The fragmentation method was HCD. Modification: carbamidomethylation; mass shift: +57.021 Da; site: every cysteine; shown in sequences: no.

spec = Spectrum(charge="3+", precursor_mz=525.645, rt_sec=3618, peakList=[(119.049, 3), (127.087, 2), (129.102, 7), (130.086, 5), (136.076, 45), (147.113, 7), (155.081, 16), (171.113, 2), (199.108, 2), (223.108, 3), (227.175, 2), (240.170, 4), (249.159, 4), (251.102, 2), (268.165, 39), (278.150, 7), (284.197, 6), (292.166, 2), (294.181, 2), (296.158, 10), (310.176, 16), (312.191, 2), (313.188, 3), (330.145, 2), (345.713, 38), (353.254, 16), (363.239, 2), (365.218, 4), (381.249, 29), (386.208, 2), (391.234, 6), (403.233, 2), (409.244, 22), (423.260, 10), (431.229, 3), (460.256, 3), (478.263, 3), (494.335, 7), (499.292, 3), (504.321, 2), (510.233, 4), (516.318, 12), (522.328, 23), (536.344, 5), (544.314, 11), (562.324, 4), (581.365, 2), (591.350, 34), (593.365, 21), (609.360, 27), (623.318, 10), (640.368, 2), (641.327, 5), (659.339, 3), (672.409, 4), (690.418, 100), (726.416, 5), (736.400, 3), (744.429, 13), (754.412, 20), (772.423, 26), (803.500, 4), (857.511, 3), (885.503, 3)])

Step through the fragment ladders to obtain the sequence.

The precursor's neutral mass is 1573.913 Da, given m/z 525.645 and charge 3+.

The y-ion series, read from the C-terminus, with a start of 19.018 (water plus a proton):
y1 147.113: +128.095 = K
y2 310.176: +163.063 = Y
y3 423.260: +113.084 = L/I
y4 536.344: +113.084 = L/I
y5 593.365: +57.021 = G
y6 690.418: +97.053 = P
y7 803.500: +113.082 = L/I
From: last y ion; to: whole peptide (MH+); difference: 771.42 = an unassigned stretch

b-ion ladder, read starting at the N-terminus, from a single proton (1.007):
b(n) 296.158: +295.151 = an unassigned stretch
b(n) 409.244: +113.086 = L/I
b(n) 522.328: +113.084 = L/I
b(n) 609.360: +87.032 = S
b(n) 772.423: +163.063 = Y
b(n) 885.503: +113.080 = L/I

So far the sequence reads [gap 295.151]LLSYLPGLLYK, with masses in place of the unread parts. Leu and Ile weigh the same, so both are written L.

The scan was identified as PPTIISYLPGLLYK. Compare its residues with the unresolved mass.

The gap of 295.151 is PPT, calculated 295.153.
Total: 1573.912 Da calculated, 1573.913 Da from the precursor.

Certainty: confident, 99%
Fragment assignments:
127.087 internal PG-CO
129.102 y1-H2O
130.086 y1-NH3
136.076 imm. Y
147.113 y1
155.081 internal PG
171.113 internal GL
199.108 internal PT
223.108 internal SY-CO
227.175 internal II
251.102 internal SY
268.165 a3
278.150 b3-H2O
284.197 internal GLL
292.166 y2-H2O
294.181 internal PTI-H2O
296.158 b3
310.176 y2
312.191 internal PTI
345.713 y6^2
381.249 a4
391.234 b4-H2O
409.244 b4
423.260 y3
431.229 internal YLPG
494.335 a5
504.321 b5-H2O
522.328 b5
536.344 y4
544.314 internal PGLLY
581.365 a6
591.350 b6-H2O
593.365 y5
609.360 b6
690.418 y6
744.429 a7
754.412 b7-H2O
772.423 b7
803.500 y7
857.511 a8
885.503 b8